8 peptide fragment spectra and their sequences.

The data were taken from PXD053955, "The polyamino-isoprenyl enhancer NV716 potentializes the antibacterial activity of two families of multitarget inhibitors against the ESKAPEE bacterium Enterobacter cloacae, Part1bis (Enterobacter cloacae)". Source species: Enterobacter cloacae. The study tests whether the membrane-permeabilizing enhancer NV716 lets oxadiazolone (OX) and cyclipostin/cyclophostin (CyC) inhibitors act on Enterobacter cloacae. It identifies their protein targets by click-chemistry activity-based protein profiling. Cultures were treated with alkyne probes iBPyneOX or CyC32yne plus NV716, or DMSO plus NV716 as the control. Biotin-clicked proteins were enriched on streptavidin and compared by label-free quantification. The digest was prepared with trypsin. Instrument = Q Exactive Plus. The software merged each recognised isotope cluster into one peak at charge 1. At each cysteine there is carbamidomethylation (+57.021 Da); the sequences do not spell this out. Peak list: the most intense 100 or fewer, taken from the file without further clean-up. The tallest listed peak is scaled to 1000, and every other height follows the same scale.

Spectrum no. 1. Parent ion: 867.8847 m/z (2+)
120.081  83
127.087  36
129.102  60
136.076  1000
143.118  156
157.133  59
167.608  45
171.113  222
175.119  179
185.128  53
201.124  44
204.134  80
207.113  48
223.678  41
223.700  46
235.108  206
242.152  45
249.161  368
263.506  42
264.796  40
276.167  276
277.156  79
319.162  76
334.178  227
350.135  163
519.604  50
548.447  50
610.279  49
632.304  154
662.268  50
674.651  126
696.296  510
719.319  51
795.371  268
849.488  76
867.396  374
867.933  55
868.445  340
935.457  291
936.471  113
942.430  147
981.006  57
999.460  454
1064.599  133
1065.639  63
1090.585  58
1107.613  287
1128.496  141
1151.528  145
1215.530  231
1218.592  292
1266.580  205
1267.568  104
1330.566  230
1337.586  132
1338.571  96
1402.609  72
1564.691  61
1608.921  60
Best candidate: AVYADSEGFVSAM[+15.9949]DTR
Estimated confidence: almost certain
Not ruled out: n/a
Chemical formula: C73H111N19O28S; Share of listed intensity explained: 56%; Backbone bonds with an ion: 11 of 15; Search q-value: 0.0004; Observed mass: 1733.755 Da
Fragment assignments:
| m/z | ion |
|---|---|
| 120.081 | immonium F |
| 136.076 | immonium Y |
| 143.118 | a2 |
| 171.113 | b2 |
| 175.119 | y1 |
| 207.113 | int(YA-CO) |
| 235.108 | int(YA) |
| 276.167 | y2 |
| 334.178 | b3 |
| 350.135 | int(YAD) |
| 632.304 | y6-CH4SO |
| 696.296 | y6 |
| 795.371 | y7 |
| 935.457 | y9-CH4SO |
| 942.430 | y8 |
| 999.460 | y9 |
| 1128.496 | y10 |
| 1151.528 | y11-CH4SO |
| 1215.530 | y11 |
| 1330.566 | y12 |

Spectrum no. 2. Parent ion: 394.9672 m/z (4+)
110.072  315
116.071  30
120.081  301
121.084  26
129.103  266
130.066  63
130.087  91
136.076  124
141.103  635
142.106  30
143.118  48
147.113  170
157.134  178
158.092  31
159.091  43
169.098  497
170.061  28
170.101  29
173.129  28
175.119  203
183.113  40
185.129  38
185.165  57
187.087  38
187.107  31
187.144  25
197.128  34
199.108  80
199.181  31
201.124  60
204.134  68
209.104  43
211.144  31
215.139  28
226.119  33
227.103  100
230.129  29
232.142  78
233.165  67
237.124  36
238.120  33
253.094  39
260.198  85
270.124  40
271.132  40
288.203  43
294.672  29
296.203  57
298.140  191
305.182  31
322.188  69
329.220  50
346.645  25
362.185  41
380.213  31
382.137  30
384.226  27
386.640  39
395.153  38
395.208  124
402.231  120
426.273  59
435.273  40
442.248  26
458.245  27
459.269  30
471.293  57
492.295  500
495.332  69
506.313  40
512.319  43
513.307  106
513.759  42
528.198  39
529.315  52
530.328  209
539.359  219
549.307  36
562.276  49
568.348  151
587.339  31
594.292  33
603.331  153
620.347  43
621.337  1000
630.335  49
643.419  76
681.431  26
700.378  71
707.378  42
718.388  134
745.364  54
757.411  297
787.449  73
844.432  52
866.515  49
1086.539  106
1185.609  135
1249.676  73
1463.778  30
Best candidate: LVDHEIIHAFPTGK
Estimated confidence: almost certain
Not ruled out: n/a
Chemical formula: C73H113N19O20; Share of listed intensity explained: 28%; Backbone bonds with an ion: 11 of 13; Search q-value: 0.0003; Observed mass: 1575.840 Da
Fragment assignments:
| m/z | ion |
|---|---|
| 110.072 | immonium H |
| 120.081 | immonium F |
| 121.084 | immonium F M+1 |
| 129.103 | y1-H2O |
| 130.087 | y1-NH3 |
| 147.113 | y1 |
| 185.165 | a2 |
| 187.107 | y2-NH3 |
| 204.134 | y2 |
| 305.182 | y3 |
| 322.188 | int(IHA) |
| 382.137 | int(DHE) |
| 384.226 | y4-H2O |
| 402.231 | y4 |
| 435.273 | int(IIHA) |
| 492.295 | y9++ |
| 549.307 | y5 |
| 594.292 | b5 |
| 620.347 | y6 |
| 707.378 | b6 |
| 757.411 | y7 |
| 1249.676 | y11 |
| 1463.778 | y13 |

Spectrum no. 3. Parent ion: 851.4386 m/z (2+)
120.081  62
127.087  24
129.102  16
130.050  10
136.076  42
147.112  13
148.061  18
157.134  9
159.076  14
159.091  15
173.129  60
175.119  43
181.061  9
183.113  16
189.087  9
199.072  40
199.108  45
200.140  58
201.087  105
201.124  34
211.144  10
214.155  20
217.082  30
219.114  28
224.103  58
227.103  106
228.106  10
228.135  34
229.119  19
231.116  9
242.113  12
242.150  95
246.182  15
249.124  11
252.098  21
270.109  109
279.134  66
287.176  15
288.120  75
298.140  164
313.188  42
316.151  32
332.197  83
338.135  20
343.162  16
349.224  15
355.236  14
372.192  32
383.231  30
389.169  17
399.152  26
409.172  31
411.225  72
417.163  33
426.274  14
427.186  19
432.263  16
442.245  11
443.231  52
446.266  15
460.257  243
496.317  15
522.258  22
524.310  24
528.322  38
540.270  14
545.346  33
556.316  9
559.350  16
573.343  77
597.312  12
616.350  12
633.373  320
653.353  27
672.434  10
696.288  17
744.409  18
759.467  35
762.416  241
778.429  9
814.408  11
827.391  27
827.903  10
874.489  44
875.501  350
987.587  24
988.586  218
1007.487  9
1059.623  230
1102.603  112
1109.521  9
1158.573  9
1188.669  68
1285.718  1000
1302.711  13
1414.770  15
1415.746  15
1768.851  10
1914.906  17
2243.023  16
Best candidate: ESAEPEALIEPFLTR
Estimated confidence: almost certain
Not ruled out: n/a
Chemical formula: C76H120N18O26; Share of listed intensity explained: 64%; Backbone bonds with an ion: 10 of 14; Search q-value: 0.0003; Observed mass: 1700.863 Da
Fragment assignments:
| m/z | ion |
|---|---|
| 120.081 | immonium F |
| 159.076 | int(SA) |
| 175.119 | y1 |
| 189.087 | a2 |
| 199.072 | b2-H2O |
| 199.108 | int(EP-CO) |
| 201.087 | int(AE) |
| 217.082 | b2 |
| 227.103 | int(EP) |
| 228.106 | int(EP) M+1 |
| 270.109 | b3-H2O |
| 288.120 | b3 |
| 298.140 | int(AEP) |
| 389.169 | a4 |
| 399.152 | b4-H2O |
| 411.225 | int(PEAL) |
| 417.163 | b4 |
| 427.186 | int(AEPE) |
| 524.310 | int(PEALI) |
| 616.350 | y5-NH3 |
| 633.373 | y5 |
| 653.353 | int(PEALIE) |
| 696.288 | b7-H2O |
| 744.409 | y6-H2O |
| 762.416 | y6 |
| 875.501 | y7 |
| 988.586 | y8 |
| 1059.623 | y9 |
| 1188.669 | y10 |
| 1285.718 | y11 |
| 1414.770 | y12 |

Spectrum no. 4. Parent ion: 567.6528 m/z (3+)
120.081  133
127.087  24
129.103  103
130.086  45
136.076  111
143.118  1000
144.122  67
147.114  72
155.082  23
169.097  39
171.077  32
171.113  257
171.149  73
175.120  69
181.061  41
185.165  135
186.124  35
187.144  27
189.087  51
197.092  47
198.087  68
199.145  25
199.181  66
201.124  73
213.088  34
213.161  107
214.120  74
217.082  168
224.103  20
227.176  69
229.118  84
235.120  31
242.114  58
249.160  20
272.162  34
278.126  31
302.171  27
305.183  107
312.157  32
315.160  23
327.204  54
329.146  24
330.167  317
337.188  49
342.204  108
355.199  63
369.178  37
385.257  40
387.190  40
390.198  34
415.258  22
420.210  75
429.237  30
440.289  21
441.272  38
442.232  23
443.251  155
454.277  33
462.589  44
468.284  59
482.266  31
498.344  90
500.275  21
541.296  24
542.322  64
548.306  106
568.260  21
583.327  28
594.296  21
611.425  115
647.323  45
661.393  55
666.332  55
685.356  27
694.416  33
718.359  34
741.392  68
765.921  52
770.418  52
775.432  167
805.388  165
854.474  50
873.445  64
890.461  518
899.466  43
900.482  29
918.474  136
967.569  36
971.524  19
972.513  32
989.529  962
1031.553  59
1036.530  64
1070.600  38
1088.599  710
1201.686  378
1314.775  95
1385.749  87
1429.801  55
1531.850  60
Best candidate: GITDILVVDNLKDGTK
Estimated confidence: almost certain
Not ruled out: n/a
Chemical formula: C74H129N19O26; Share of listed intensity explained: 71%; Backbone bonds with an ion: 13 of 15; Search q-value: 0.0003; Observed mass: 1699.937 Da
Fragment assignments:
| m/z | ion |
|---|---|
| 129.103 | y1-H2O |
| 130.086 | y1-NH3 |
| 143.118 | a2 |
| 144.122 | a2 M+1 |
| 147.114 | y1 |
| 171.113 | b2 |
| 171.149 | int(VV-CO) |
| 185.165 | int(LV-CO) |
| 189.087 | int(TD-CO) |
| 199.145 | int(VV) |
| 199.181 | int(IL-CO) |
| 201.124 | int(DI-CO) |
| 213.161 | int(LV) |
| 217.082 | int(TD) |
| 227.176 | int(IL) |
| 229.118 | int(DI) |
| 272.162 | b3 |
| 305.183 | y3 |
| 312.157 | int(ITD-H2O) |
| 329.146 | int(VDN) |
| 330.167 | int(ITD) |
| 342.204 | int(DIL) |
| 369.178 | b4-H2O |
| 387.190 | b4 |
| 420.210 | y4 |
| 441.272 | int(DILV) |
| 442.232 | int(VDNL) |
| 443.251 | int(ITDI) |
| 482.266 | b5-H2O |
| 500.275 | b5 |
| 548.306 | y5 |
| 661.393 | y6 |
| 694.416 | b7-H2O |
| 765.921 | y14++ |
| 775.432 | y7 |
| 873.445 | y8-NH3 |
| 890.461 | y8 |
| 971.524 | y9-H2O |
| 972.513 | y9-NH3 |
| 989.529 | y9 |
| 1070.600 | y10-H2O |
| 1088.599 | y10 |
| 1201.686 | y11 |
| 1314.775 | y12 |
| 1429.801 | y13 |

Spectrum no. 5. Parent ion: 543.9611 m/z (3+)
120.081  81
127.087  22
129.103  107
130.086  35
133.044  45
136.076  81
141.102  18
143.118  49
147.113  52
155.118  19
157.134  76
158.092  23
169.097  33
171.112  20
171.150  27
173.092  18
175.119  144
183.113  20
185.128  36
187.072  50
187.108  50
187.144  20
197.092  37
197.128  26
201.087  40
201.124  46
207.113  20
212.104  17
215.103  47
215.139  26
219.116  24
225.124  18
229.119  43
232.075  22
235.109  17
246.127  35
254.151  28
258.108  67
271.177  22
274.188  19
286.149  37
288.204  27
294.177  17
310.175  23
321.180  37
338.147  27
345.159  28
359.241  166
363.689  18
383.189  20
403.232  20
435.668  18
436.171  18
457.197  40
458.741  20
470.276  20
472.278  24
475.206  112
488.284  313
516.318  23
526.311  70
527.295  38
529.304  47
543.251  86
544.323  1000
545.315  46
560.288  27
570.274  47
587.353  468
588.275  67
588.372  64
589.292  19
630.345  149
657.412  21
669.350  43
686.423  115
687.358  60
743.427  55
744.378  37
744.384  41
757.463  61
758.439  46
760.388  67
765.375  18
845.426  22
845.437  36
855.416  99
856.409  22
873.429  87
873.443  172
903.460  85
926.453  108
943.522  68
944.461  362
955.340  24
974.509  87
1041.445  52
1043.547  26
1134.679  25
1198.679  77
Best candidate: EAHHIVGEAVVEAIR
Estimated confidence: almost certain
Not ruled out: n/a
Chemical formula: C71H116N22O22; Share of listed intensity explained: 45%; Backbone bonds with an ion: 12 of 14; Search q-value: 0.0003; Observed mass: 1628.861 Da
Fragment assignments:
| m/z | ion |
|---|---|
| 143.118 | int(AV-CO) |
| 157.134 | int(AI-CO) |
| 158.092 | y1-NH3 |
| 171.112 | int(AV) |
| 173.092 | a2 |
| 175.119 | y1 |
| 185.128 | int(AI) |
| 187.072 | int(GE) |
| 201.087 | b2 |
| 201.124 | int(VE-CO) |
| 229.119 | int(VE) |
| 258.108 | int(GEA) |
| 271.177 | y2-NH3 |
| 288.204 | y2 |
| 294.177 | y5++ |
| 338.147 | b3 |
| 359.241 | y3 |
| 363.689 | b7-H2O++ |
| 457.197 | b4-H2O |
| 470.276 | y4-H2O |
| 475.206 | b4 |
| 488.284 | y4 |
| 570.274 | b5-H2O |
| 587.353 | y5 |
| 669.350 | b6-H2O |
| 686.423 | y6 |
| 687.358 | b6 |
| 744.378 | b7 |
| 757.463 | y7 |
| 845.426 | a8 |
| 855.416 | b8-H2O |
| 873.429 | b8 |
| 926.453 | b9-H2O |
| 943.522 | y9 |
| 944.461 | b9 |

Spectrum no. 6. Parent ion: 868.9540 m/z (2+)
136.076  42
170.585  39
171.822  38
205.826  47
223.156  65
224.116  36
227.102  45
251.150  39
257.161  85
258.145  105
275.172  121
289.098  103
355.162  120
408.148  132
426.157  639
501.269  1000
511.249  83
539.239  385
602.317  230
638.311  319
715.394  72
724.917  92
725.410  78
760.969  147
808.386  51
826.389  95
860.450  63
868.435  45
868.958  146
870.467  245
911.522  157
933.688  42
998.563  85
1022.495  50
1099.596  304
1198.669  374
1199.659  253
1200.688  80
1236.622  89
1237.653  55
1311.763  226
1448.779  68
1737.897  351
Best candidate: CQHIVTSPVLTPEQK
Estimated confidence: almost certain
Not ruled out: n/a
Chemical formula: C75H125N21O24S; Share of listed intensity explained: 75%; Backbone bonds with an ion: 10 of 14; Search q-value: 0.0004; Observed mass: 1735.893 Da
Fragment assignments:
| m/z | ion |
|---|---|
| 223.156 | int(HI-CO) |
| 227.102 | int(PE) |
| 251.150 | int(HI) |
| 257.161 | y2-H2O |
| 258.145 | y2-NH3 |
| 275.172 | y2 |
| 289.098 | b2 |
| 355.162 | int(PEQ) |
| 408.148 | b3-H2O |
| 426.157 | b3 |
| 501.269 | y4 |
| 511.249 | a4 |
| 539.239 | b4 |
| 602.317 | y5 |
| 638.311 | b5 |
| 715.394 | y6 |
| 724.917 | y13++ |
| 808.386 | b7-H2O |
| 826.389 | b7 |
| 860.450 | p-NH3++ |
| 868.958 | p++ |
| 911.522 | y8 |
| 998.563 | y9 |
| 1099.596 | y10 |
| 1198.669 | y11 |
| 1311.763 | y12 |

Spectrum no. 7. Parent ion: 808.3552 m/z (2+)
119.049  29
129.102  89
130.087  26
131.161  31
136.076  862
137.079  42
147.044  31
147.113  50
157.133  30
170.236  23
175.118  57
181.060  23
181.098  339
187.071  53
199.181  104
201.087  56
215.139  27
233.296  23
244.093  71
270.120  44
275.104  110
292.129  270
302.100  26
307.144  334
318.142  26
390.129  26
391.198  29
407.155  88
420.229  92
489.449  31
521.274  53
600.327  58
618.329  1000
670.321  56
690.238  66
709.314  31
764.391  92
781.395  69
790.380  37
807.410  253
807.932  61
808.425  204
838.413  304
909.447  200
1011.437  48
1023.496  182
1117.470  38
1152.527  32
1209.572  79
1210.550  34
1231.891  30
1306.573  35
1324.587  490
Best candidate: YQDGENAGYPTLCK
Estimated confidence: almost certain
Not ruled out: n/a
Chemical formula: C69H102N18O25S; Share of listed intensity explained: 73%; Backbone bonds with an ion: 12 of 13; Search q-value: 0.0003; Observed mass: 1614.696 Da
Fragment assignments:
| m/z | ion |
|---|---|
| 129.102 | y1-H2O |
| 130.087 | y1-NH3 |
| 136.076 | immonium Y |
| 137.079 | immonium Y M+1 |
| 147.113 | y1 |
| 187.071 | int(GE) |
| 215.139 | int(TL) |
| 244.093 | int(QD) |
| 275.104 | b2-NH3 |
| 292.129 | b2 |
| 302.100 | int(DGE) |
| 307.144 | y2 |
| 390.129 | b3-NH3 |
| 407.155 | b3 |
| 420.229 | y3 |
| 521.274 | y4 |
| 600.327 | y5-H2O |
| 618.329 | y5 |
| 690.238 | b6-NH3 |
| 781.395 | y6 |
| 838.413 | y7 |
| 909.447 | y8 |
| 1023.496 | y9 |
| 1152.527 | y10 |
| 1209.572 | y11 |
| 1306.573 | y12-H2O |
| 1324.587 | y12 |

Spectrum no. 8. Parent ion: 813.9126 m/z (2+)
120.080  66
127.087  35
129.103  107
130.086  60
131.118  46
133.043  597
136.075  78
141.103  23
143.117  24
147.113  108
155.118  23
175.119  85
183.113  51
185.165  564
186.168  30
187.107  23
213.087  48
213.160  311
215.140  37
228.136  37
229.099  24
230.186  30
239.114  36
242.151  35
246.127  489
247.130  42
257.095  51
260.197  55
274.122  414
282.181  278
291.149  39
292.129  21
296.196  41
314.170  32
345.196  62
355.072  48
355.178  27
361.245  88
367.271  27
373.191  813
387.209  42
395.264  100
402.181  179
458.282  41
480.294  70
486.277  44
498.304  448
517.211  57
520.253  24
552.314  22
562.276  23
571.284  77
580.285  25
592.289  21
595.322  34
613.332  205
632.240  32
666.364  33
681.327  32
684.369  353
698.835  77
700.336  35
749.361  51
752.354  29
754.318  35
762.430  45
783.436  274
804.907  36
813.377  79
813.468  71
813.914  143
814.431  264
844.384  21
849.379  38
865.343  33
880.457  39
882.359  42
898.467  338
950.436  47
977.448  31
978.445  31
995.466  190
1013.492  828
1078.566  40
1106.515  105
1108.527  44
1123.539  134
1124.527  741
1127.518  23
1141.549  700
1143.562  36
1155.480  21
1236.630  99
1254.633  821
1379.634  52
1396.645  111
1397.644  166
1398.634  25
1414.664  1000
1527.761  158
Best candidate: VLCLQDDVADHTLK
Estimated confidence: almost certain
Not ruled out: n/a
Chemical formula: C69H115N19O24S; Share of listed intensity explained: 80%; Backbone bonds with an ion: 13 of 13; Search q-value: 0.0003; Observed mass: 1625.811 Da
Fragment assignments:
| m/z | ion |
|---|---|
| 129.103 | y1-H2O |
| 130.086 | y1-NH3 |
| 133.043 | immonium C(cam) |
| 147.113 | y1 |
| 185.165 | a2 |
| 186.168 | a2 M+1 |
| 213.160 | b2 |
| 215.140 | int(TL) |
| 239.114 | int(HT) |
| 242.151 | int(LQ) |
| 246.127 | int(LC-CO) |
| 247.130 | int(LC-CO) M+1 |
| 260.197 | y2 |
| 274.122 | int(LC) |
| 345.196 | a3 |
| 355.178 | b3-H2O |
| 361.245 | y3 |
| 373.191 | b3 |
| 387.209 | int(LCL) |
| 402.181 | int(CLQ) |
| 458.282 | a4 |
| 480.294 | y4-H2O |
| 486.277 | b4 |
| 498.304 | y4 |
| 517.211 | int(CLQD) |
| 562.276 | y10-H2O++ |
| 571.284 | y10++ |
| 595.322 | y5-H2O |
| 613.332 | y5 |
| 666.364 | y6-H2O |
| 684.369 | y6 |
| 698.835 | y12-H2O++ |
| 783.436 | y7 |
| 804.907 | p-H2O++ |
| 813.914 | p++ |
| 844.384 | b7 |
| 880.457 | y8-H2O |
| 898.467 | y8 |
| 1013.492 | y9 |
| 1123.539 | y10-H2O |
| 1124.527 | y10-NH3 |
| 1141.549 | y10 |
| 1236.630 | y11-H2O |
| 1254.633 | y11 |
| 1396.645 | y12-H2O |
| 1397.644 | y12-NH3 |
| 1414.664 | y12 |
| 1527.761 | y13 |